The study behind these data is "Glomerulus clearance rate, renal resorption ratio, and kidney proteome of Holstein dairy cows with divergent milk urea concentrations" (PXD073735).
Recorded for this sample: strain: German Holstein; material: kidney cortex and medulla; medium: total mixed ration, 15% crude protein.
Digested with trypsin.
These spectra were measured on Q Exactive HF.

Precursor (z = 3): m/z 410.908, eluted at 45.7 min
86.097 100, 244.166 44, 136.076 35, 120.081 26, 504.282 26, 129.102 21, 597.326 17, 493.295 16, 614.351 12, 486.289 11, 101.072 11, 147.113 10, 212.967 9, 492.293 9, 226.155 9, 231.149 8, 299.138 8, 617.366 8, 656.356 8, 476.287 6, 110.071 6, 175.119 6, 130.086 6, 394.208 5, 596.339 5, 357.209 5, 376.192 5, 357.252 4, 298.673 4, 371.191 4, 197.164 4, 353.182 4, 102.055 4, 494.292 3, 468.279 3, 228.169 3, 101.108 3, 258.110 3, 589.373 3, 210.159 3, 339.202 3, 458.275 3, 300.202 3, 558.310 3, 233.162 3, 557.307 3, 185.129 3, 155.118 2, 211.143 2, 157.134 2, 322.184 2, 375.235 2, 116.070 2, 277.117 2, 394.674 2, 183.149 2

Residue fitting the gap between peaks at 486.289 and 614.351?
Spacing 128.062 -> glutamine (Q), residue mass 128.059.

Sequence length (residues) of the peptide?
It has 10 residues.

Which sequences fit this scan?
KVEFIQELPK
Match confidence: 99%

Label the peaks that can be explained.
{"L/I immonium": 86.097, "Q immonium": 101.072, "a1": 101.108, "E immonium": 102.055, "F immonium": 120.081, "y1-H2O": 129.102, "y1-NH3": 130.086, "y1": 147.113, "b2-H2O": 210.159, "b2-NH3": 211.143, "y2-H2O": 226.155, "b2": 228.169, "y2": 244.166, "QE internal": 258.110, "EF internal": 277.117, "y5-H2O++": 298.673, "b3-H2O": 339.202, "IQE-H2O internal": 353.182, "b3": 357.209, "y3": 357.252, "IQE internal": 371.191, "y4-H2O": 468.279, "a4": 476.287, "y4": 486.289, "b4": 504.282, "a5": 589.373, "y5-H2O": 596.339, "y5-NH3": 597.326, "y5": 614.351, "b5": 617.366}

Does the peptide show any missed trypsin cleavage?
1 altogether: after K1.

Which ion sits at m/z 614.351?
mz=614.351; ion=y5; description=the last 5 residues (QELPK), charge 1+

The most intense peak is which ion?
m/z 86.097: L/I immonium, the immonium ion of leucine or isoleucine.

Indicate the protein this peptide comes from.
medium-chain acyl-CoA ligase (ACSM3, F1MES1), residues 558 to 567.